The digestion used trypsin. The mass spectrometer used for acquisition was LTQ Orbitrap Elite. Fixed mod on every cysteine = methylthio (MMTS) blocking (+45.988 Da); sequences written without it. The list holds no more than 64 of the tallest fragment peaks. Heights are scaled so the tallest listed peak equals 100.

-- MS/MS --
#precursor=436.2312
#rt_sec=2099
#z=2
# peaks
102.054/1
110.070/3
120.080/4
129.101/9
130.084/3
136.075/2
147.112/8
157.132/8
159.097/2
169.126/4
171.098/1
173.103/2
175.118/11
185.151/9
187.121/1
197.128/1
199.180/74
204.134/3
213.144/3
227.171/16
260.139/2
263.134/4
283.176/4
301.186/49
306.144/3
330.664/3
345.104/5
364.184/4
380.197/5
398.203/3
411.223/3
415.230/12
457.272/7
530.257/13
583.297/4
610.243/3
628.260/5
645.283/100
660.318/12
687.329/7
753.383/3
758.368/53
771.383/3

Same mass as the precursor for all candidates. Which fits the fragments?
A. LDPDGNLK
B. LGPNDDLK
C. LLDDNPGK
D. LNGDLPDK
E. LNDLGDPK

Chosen: C (LLDDNPGK).

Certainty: high
Peaks accounted for:
147.112	y(1)
204.134	y(2)
301.186	y(3)
415.230	y(4)
530.257	y(5)
645.283	y(6)
758.368	y(7)
129.101	y(1)-18
130.084	y(1)-17
283.176	y(3)-18
398.203	y(4)-17
628.260	y(6)-17
199.180	a(2)
345.104	int DDN